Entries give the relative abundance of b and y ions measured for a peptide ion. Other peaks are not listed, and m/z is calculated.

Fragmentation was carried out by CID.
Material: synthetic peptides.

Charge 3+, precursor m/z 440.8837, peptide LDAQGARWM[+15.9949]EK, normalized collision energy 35
229.118 , 100 "b2"
447.219 , 90 "y7^2+"
511.248 , 50 "y8^2+"
546.766 , 1000 "y9^2+"
604.280 , 710 "y10^2+"
609.270 , 10 "y4"

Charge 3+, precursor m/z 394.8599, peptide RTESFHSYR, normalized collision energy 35
129.582 , 210 "b2^2+"
175.119 , 60 "y1"
237.619 , 10 "b4^2+"
258.156 , 20 "b2"
281.640 , 550 "y4^2+"
338.182 , 130 "y2"
355.174 , 30 "y5^2+"
379.683 , 220 "b6^2+"
387.199 , 130 "b3"
398.690 , 20 "y6^2+"
423.199 , 70 "b7^2+"
425.214 , 1000 "y3"
474.231 , 260 "b4"
504.730 , 40 "b8^2+"
513.736 , 50 "y8^2+"
562.273 , 310 "y4"
621.299 , 640 "b5"

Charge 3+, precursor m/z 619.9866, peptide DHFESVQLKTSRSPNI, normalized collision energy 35
253.093 , 150 "b2"
343.198 , 10 "y3"
387.709 , 20 "y7^2+"
400.162 , 60 "b3"
430.230 , 10 "y4"
451.756 , 30 "y8^2+"
508.298 , 30 "y9^2+"
529.204 , 40 "b4"
542.775 , 10 "b9^2+"
572.328 , 30 "y10^2+"
586.331 , 40 "y5"
593.299 , 60 "b10^2+"
665.378 , 120 "y12^2+"
673.363 , 120 "y6"
714.865 , 20 "b12^2+"
715.305 , 30 "b6"
729.899 , 180 "y13^2+"
758.381 , 20 "b13^2+"
774.410 , 240 "y7"
803.433 , 1000 "y14^2+"
806.908 , 40 "b14^2+"
843.363 , 50 "b7"
863.929 , 40 "b15^2+"
902.505 , 70 "y8"
956.447 , 60 "b8"
1015.589 , 30 "y9"

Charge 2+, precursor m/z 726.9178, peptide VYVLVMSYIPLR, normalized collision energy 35
263.139 , 50 "b2"
362.207 , 90 "b3"
385.256 , 1000 "y3"
475.292 , 140 "b4"
498.340 , 660 "y4"
546.318 , 50 "y9^2+"
574.360 , 250 "b5"
595.852 , 20 "y10^2+"
661.403 , 370 "y5"
677.384 , 20 "y11^2+"
705.400 , 270 "b6"
748.435 , 360 "y6"
792.432 , 130 "b7"
879.476 , 530 "y7"
955.496 , 320 "b8"
978.544 , 210 "y8"
1068.580 , 880 "b9"
1091.628 , 120 "y9"
1190.697 , 60 "y10"
1278.717 , 20 "b11"

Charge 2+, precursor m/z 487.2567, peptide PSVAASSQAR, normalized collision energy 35
175.119 , 333 "y1"
185.092 , 212 "b2"
246.156 , 61 "y2"
284.160 , 273 "b3"
310.162 , 30 "y6^2+"
345.680 , 61 "y7^2+"
355.198 , 364 "b4"
374.215 , 151 "y3"
395.214 , 121 "y8^2+"
426.235 , 333 "b5"
438.730 , 91 "y9^2+"
461.247 , 970 "y4"
513.267 , 61 "b6"
548.279 , 849 "y5"
600.299 , 76 "b7"
619.316 , 970 "y6"
690.353 , 1000 "y7"
728.357 , 30 "b8"
789.421 , 455 "y8"
799.394 , 106 "b9"
876.453 , 151 "y9"

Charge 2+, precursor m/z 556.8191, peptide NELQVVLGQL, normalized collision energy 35
244.093 , 20 "b2"
260.160 , 20 "y2"
317.182 , 170 "y3"
357.177 , 40 "b3"
430.266 , 880 "y4"
485.235 , 140 "b4"
529.334 , 680 "y5"
584.304 , 650 "b5"
628.403 , 130 "y6"
683.372 , 1000 "b6"
756.461 , 30 "y7"
796.456 , 370 "b7"
853.478 , 20 "b8"
981.536 , 80 "b9"

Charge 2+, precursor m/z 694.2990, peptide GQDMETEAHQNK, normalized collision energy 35
261.156 , 140 "y2"
301.114 , 240 "b3"
389.214 , 180 "y3"
414.204 , 40 "y7^2+"
432.155 , 50 "b4"
526.273 , 560 "y4"
544.245 , 500 "y9^2+"
561.197 , 120 "b5"
597.310 , 600 "y5"
601.759 , 750 "y10^2+"
621.246 , 20 "b11^2+"
662.245 , 90 "b6"
665.788 , 40 "y11^2+"
726.353 , 320 "y6"
791.288 , 90 "b7"
827.401 , 1000 "y7"
862.325 , 100 "b8"
956.443 , 640 "y8"
999.384 , 450 "b9"
1087.484 , 250 "y9"
1127.442 , 280 "b10"
1202.511 , 440 "y10"
1241.485 , 170 "b11"

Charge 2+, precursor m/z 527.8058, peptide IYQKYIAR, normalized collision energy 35
175.119 , 60 "y1"
246.156 , 110 "y2"
277.155 , 240 "b2"
359.240 , 220 "y3"
389.732 , 150 "y6^2+"
405.213 , 190 "b3"
471.264 , 1000 "y7^2+"
522.303 , 760 "y4"
533.308 , 10 "b4"
650.398 , 730 "y5"
696.372 , 80 "b5"
778.457 , 810 "y6"
809.456 , 50 "b6"
880.493 , 50 "b7"
941.520 , 60 "y7"

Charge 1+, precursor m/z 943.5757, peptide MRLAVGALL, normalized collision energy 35
288.149 , 100 "b2"
316.223 , 20 "y3"
373.245 , 60 "y4"
401.233 , 70 "b3"
472.313 , 140 "y5"
543.350 , 200 "y6"
571.338 , 140 "b5"
628.360 , 260 "b6"
656.434 , 60 "y7"
699.397 , 430 "b7"
812.535 , 1000 "y8"

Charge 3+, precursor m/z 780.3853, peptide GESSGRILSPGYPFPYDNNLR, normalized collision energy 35
446.220 , 320 "y7^2+"
516.289 , 60 "y4"
519.754 , 20 "y8^2+"
521.270 , 10 "b11^2+"
568.280 , 1000 "y9^2+"
574.258 , 20 "b6"
602.801 , 960 "b12^2+"
631.316 , 60 "y5"
649.812 , 70 "y10^2+"
651.328 , 220 "b13^2+"
687.342 , 30 "b7"
724.862 , 730 "b14^2+"
726.849 , 980 "y12^2+"
770.365 , 340 "y13^2+"
794.379 , 70 "y6"
800.426 , 210 "b8"
826.907 , 20 "y14^2+"
854.920 , 40 "b16^2+"
883.449 , 10 "y15^2+"
887.458 , 420 "b9"
891.432 , 920 "y7"
912.434 , 20 "b17^2+"
990.010 , 20 "y17^2+"
1026.477 , 10 "b19^2+"
1033.526 , 20 "y18^2+"
1038.500 , 100 "y8"
1041.532 , 50 "b11"
1077.042 , 60 "y19^2+"
1083.019 , 30 "b20^2+"
1135.553 , 680 "y9"
1204.596 , 650 "b12"
1355.638 , 10 "y11"
1448.717 , 100 "b14"

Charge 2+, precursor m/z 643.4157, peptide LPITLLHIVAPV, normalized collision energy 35
211.144 , 30 "b2"
215.139 , 300 "y2"
286.176 , 170 "y3"
324.228 , 20 "b3"
385.245 , 20 "y4"
394.755 , 10 "b7^2+"
425.276 , 10 "b4"
431.281 , 20 "y8^2+"
481.805 , 10 "y9^2+"
498.329 , 60 "y5"
500.831 , 40 "b9^2+"
536.350 , 50 "b10^2+"
538.360 , 40 "b5"
584.876 , 520 "b11^2+"
586.874 , 150 "y11^2+"
635.388 , 210 "y6"
651.444 , 10 "b6"
748.472 , 30 "y7"
788.503 , 40 "b7"
861.556 , 20 "y8"
901.587 , 60 "b8"
962.603 , 20 "y9"
1000.655 , 510 "b9"
1071.693 , 1000 "b10"
1075.687 , 20 "y10"
1168.745 , 20 "b11"
1172.740 , 10 "y11"

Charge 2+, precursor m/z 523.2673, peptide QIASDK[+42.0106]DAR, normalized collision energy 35
175.119 , 100 "y1"
242.150 , 150 "b2"
246.156 , 490 "y2"
313.187 , 50 "b3"
323.661 , 20 "y5^2+"
343.179 , 10 "b6^2+"
361.183 , 360 "y3"
367.177 , 330 "y6^2+"
400.219 , 50 "b4"
402.696 , 1000 "y7^2+"
436.211 , 10 "b8^2+"
459.238 , 190 "y8^2+"
531.289 , 320 "y4"
646.315 , 430 "y5"
685.352 , 20 "b6"
733.348 , 600 "y6"
800.378 , 180 "b7"
804.385 , 730 "y7"
871.416 , 20 "b8"
917.469 , 40 "y8"